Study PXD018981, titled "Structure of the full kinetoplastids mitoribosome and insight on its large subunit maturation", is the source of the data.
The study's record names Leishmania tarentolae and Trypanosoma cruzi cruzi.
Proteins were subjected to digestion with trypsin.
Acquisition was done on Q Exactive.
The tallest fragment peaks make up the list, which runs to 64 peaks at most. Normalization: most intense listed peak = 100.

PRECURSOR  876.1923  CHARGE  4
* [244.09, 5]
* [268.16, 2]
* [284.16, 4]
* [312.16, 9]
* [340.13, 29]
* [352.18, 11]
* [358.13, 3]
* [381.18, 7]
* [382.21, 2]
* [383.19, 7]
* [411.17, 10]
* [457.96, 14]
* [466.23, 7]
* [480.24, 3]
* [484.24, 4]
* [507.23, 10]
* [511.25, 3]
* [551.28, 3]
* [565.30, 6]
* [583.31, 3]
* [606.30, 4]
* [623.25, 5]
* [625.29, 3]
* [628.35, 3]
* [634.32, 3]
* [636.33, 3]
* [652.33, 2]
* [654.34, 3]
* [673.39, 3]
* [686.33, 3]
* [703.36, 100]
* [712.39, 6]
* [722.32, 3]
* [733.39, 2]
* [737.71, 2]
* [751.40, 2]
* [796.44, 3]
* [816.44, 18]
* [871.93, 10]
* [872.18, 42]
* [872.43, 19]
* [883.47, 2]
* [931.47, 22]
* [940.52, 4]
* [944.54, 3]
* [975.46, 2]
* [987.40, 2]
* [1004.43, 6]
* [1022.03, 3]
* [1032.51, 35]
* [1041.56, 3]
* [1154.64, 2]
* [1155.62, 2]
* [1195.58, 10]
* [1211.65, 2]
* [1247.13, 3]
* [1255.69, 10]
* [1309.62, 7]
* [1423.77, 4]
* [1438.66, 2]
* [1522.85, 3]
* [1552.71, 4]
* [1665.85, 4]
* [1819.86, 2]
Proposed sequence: QMPAPDVATVAATSKLTPAVNENYTDIPVSNMR [90%]
Modifications: none
Mass error: +3.5 ppm
Observed mass: 3500.740 Da
Residues the ladder does not order: Q1-T17, P18-V20, S30-R33
Interpreted peaks:
- y4, 507.23
- y5, 606.30
- y6, 703.36
- y6^2, 352.18
- y7, 816.44
- y8, 931.47
- y9, 1032.51
- y10, 1195.58
- y11, 1309.62
- y12, 1438.66
- y13, 1552.71
- y16, 1819.86
- y6-NH3, 686.33
- b3-NH3, 340.13
- b4-NH3, 411.17
- b6-NH3, 623.25
- b7-NH3, 722.32
- b17-NH3, 1665.85
- parent-NH3^4, 871.93
- internal-NE, 244.09
- internal-PAV, 268.16
- internal-PVS, 284.16
- internal-PDV, 312.16
- internal-NEN, 358.13
- internal-PAPD, 381.18
- internal-APDV, 383.19
- internal-PAPDV, 480.24
- internal-PDVAT, 484.24
- internal-PAVNE, 511.25
- internal-PAPDVA, 551.28
- internal-PDVATV, 583.31
- internal-PAVNEN, 625.29